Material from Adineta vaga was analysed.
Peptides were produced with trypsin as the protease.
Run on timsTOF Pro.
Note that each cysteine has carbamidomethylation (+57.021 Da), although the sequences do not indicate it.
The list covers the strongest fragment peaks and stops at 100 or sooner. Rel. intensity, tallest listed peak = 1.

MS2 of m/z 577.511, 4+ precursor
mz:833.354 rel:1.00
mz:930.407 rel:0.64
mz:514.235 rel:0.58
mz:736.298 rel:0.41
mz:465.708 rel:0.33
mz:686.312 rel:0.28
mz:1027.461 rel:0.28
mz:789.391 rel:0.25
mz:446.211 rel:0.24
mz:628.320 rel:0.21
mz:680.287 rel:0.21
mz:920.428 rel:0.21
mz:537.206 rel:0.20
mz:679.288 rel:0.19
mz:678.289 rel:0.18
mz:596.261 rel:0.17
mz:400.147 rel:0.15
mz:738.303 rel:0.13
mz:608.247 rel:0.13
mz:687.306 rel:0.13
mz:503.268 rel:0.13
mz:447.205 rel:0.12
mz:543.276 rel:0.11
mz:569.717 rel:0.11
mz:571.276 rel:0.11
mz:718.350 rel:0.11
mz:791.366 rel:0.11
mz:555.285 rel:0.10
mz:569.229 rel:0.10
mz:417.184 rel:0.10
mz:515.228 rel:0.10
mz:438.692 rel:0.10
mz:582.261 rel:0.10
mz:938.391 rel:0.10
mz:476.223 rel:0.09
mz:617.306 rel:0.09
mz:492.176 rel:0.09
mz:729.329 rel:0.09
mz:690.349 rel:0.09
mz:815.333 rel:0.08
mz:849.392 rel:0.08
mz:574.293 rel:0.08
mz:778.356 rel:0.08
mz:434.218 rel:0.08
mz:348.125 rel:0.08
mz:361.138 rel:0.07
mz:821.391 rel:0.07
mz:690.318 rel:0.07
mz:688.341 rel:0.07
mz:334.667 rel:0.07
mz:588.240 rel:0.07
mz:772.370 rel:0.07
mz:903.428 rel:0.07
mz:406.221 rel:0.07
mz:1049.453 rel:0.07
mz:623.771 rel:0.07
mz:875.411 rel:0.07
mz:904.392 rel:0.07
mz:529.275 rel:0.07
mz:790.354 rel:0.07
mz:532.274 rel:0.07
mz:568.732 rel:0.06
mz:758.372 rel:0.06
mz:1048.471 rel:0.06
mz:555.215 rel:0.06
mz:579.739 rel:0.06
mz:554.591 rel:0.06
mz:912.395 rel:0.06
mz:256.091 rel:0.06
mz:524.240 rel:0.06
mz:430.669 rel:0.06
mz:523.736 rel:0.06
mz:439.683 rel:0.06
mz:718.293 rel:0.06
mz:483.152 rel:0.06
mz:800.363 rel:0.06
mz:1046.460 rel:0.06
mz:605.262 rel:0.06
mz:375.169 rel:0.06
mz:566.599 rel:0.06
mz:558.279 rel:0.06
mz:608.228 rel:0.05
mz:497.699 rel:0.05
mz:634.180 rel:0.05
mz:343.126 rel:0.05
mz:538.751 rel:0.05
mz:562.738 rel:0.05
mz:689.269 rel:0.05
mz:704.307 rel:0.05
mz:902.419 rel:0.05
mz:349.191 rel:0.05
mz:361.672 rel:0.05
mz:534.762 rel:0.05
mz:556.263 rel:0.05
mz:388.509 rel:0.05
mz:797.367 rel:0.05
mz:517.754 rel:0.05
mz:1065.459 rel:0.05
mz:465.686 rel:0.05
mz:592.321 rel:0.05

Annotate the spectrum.
833.354 y8
930.407 y9
514.235 y10++
736.298 y7
465.708 y9++
1027.461 y10
537.206 y4
679.288 y6
596.261 b11-H2O++
400.147 y3
608.247 y5
571.276 int(PGAAHH)
417.184 y8++
492.176 b5
729.329 b14-NH3++
849.392 y16-NH3++
434.218 int(PGAAH)
348.125 int(SQ[Deamidated]M)
361.138 b4
912.395 y9-H2O
524.240 b10++ iso1
523.736 b10++
718.293 y7-H2O
1046.460 b10
605.262 b11++
375.169 int(PNY)
343.126 b4-H2O

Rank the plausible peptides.
SGSQ[Deamidated]MTNKPNYAPPPGAAHHDE (85%); else something unlisted (15%)

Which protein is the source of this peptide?
LIM zinc-binding domain-containing protein (BJG266_LOCUS4070, A0A813PR59, Adineta steineri), residues 93 to 114.